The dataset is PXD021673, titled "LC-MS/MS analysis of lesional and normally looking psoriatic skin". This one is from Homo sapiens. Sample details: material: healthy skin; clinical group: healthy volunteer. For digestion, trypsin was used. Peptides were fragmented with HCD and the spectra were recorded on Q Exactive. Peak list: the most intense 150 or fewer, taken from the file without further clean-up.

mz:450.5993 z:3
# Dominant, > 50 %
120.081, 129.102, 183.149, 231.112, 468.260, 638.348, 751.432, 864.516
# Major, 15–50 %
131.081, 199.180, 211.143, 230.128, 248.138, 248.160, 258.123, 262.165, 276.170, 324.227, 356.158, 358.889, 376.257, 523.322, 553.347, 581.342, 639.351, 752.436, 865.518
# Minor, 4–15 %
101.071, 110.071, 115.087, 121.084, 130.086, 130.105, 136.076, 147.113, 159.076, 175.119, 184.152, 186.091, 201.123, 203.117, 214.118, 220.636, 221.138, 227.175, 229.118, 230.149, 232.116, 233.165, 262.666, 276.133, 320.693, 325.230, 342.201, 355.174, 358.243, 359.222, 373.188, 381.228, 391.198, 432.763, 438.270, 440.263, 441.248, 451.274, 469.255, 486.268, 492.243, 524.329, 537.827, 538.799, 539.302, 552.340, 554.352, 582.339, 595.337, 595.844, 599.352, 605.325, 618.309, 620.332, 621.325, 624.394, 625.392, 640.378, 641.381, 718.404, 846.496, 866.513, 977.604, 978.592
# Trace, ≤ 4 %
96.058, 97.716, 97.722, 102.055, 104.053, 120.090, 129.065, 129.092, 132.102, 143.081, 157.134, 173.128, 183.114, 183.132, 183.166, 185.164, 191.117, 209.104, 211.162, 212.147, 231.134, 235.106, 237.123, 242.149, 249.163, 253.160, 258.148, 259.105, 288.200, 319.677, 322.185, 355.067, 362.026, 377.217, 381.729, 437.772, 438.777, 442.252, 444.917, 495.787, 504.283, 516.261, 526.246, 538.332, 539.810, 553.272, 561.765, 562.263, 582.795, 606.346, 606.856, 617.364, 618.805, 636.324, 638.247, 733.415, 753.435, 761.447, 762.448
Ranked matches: {"QFPILLDFKTK": "confident"}
Modified residues: none
Chemical formula: C66H104N14O16
Monoisotopic mass: 1348.7755 Da
Error: +0.4 ppm
Intensity explained: 68%
Cleavages seen: 9 of 10
Protein match: Heparin cofactor 2 (SERPIND1, P05546)
Residues: 229-239
Neutral mass: 1348.776 Da
Residues whose order the peaks leave open: Q1-F2
Assigned peaks:
101.071 → a1
120.081 → imm F
121.084 → imm F 13C
129.102 → y1-H2O
130.086 → y1-NH3
130.105 → y1-H2O 13C
147.113 → y1
183.149 → internal PI-CO
184.152 → internal PI-CO 13C
199.180 → internal IL-CO
201.123 → internal LD-CO
211.143 → internal PI
212.147 → internal PI 13C
227.175 → internal IL
229.118 → internal LD
230.149 → y2-H2O
231.134 → y2-NH3
248.138 → a2
248.160 → y2
249.163 → y2 13C
253.160 → y4-H2O++
258.123 → b2-H2O
259.105 → b2-NH3
262.165 → y4++
262.666 → y4++ 13C
276.133 → b2
276.170 → internal FK
319.677 → y5++
324.227 → internal PIL
325.230 → internal PIL 13C
342.201 → internal LLD
355.174 → b3-H2O
356.158 → b3-NH3
358.243 → y3-H2O
358.889 → y9+++
359.222 → y9+++ 13C
373.188 → b3
376.257 → y3
377.217 → internal FKT
391.198 → internal DFK
432.763 → y7++
444.917 → p-NH3+++
468.260 → b4-H2O
486.268 → b4
492.243 → internal DFKT
504.283 → internal LDFK
523.322 → y4
524.329 → y4 13C
537.827 → y9++
538.332 → y9++ 13C
552.340 → internal PILLD
581.342 → b5-H2O
599.352 → b5
620.332 → y5-H2O
621.325 → y5-NH3
638.348 → y5
639.351 → y5 13C
733.415 → y6-H2O
751.432 → y6
752.436 → y6 13C
753.435 → y6 13C2
846.496 → y7-H2O
864.516 → y7
865.518 → y7 13C
977.604 → y8